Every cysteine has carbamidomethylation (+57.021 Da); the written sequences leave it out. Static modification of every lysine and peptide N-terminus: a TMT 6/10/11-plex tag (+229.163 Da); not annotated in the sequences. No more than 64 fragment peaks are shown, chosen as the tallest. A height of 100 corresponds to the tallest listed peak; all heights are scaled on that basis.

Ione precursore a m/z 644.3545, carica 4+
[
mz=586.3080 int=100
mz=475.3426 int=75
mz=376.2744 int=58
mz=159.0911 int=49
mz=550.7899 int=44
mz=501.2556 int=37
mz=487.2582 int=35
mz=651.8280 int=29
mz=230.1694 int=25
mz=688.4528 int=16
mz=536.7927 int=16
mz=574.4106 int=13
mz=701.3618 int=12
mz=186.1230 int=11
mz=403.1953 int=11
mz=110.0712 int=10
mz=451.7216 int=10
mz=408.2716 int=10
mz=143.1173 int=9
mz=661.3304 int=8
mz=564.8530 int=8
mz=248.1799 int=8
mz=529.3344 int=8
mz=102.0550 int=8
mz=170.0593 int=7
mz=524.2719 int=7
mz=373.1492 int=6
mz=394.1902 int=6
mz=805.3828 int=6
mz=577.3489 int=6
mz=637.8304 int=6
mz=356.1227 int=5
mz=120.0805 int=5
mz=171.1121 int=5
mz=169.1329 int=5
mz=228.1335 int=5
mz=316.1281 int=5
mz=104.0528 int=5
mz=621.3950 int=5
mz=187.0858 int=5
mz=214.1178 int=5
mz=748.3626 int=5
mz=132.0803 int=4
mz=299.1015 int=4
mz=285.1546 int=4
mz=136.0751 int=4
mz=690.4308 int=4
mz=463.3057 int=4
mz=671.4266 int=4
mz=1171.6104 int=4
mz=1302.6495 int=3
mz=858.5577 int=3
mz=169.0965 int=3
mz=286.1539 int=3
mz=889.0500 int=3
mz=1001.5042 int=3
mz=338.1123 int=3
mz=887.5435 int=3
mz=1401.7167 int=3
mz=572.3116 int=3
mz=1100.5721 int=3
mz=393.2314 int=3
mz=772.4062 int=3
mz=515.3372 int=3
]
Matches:
1. YMHSGPVVAMVWEGLNVVK, probability 0.99
Calculated mass: 2573.3904 Da; Precursor error: -0.6 ppm; Backbone bonds with an ion: 16 of 18; Neutral mass: 2573.389 Da
Identified fragments:
y1 +K 376.2744
y2 +V 475.3426
y3 +V 574.4106
y4 +N 688.4528
y6 +GL 858.5577
b1 +Y 393.2314
b2 +M 524.2719
b3 +H 661.3304
b4 +S 748.3626
b5 +G 805.3828
b5^2 403.1953
b6^2 +P 451.7216
b7 +V 1001.5042
b7^2 501.2556
b8 +V 1100.5721
b8^2 550.7899
b9 +A 1171.6104
b9^2 586.3080
b10 +M 1302.6495
b10^2 651.8280
b11 +V 1401.7167
b11^2 701.3618
y4-17 671.4266
b5-18^2 394.1902
VA-28 internal 143.1173
VA internal 171.1121
NV-28 internal 186.1230
NV internal 214.1178
LN internal 228.1335
GLN internal 285.1546
VW internal 286.1539
WE internal 316.1281
WEG internal 373.1492
imm(E) 102.0550
imm(M) 104.0528
imm(H) 110.0712
imm(Y) 136.0751
imm(W) 159.0911
whole tag 230.1694

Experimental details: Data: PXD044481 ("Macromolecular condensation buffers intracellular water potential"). In terms of species, the sample is from Mus musculus. Conditions of this sample: material: primary lung fibroblasts; tmt channels: control, hypoosmotic, hyperosmotic, low temperature, high temperature (duplicates) mixed in one run. Digestion: trypsin. Data were collected with HCD fragmentation on Q Exactive.